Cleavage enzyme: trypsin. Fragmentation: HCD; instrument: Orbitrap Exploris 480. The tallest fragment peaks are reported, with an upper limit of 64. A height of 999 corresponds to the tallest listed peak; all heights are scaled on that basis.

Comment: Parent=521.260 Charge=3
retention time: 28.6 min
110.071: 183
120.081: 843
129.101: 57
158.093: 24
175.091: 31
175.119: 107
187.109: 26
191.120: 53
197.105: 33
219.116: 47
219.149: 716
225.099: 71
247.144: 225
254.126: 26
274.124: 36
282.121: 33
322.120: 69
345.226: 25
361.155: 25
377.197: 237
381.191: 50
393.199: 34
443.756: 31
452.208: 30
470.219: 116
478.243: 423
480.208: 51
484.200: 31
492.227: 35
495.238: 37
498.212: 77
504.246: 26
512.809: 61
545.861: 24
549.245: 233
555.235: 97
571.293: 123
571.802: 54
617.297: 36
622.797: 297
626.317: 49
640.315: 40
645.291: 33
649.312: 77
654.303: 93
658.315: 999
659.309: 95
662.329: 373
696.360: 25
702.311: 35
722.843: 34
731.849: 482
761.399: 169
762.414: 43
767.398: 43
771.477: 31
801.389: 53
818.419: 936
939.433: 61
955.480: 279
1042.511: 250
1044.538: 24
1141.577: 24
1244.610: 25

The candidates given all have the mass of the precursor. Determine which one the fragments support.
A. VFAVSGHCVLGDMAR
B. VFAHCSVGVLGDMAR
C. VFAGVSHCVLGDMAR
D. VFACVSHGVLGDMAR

The answer is D. Matches among the b and y ions: 11 for A, 13 for B, 11 for C and 16 for D.

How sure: secure
Interpreted peaks:
| m/z | ion |
|---|---|
| 658.315 | y13(2+) |
| 818.419 | y8 |
| 120.081 | F immonium |
| 219.149 | a2 |
| 731.849 | y14(2+) |
| 478.243 | y9(2+) |
| 662.329 | y6 |
| 622.797 | y12(2+) |
| 955.480 | y9 |
| 1042.511 | y10 |
| 377.197 | y3 |
| 549.245 | y5 |
| 247.144 | b2 |
| 110.071 | H immonium |
| 761.399 | y7 |
| 571.293 | y11(2+) |
| 175.119 | y1 |
| 649.312 | y13-H2O(2+) |
| 225.099 | int(SH) |
| 322.120 | int(FAC) |
| 801.389 | y8-NH3 |
| 381.191 | int(VSHG) |
| 274.124 | int(ACV) |
| 492.227 | y4 |
| 722.843 | y14-H2O(2+) |
| 282.121 | int(SHG) |
| 197.105 | int(SH-CO) |
| 187.109 | int(VS) |
| 361.155 | int(ACVS) |
| 1141.577 | y11 |
| 158.093 | y1-NH3 |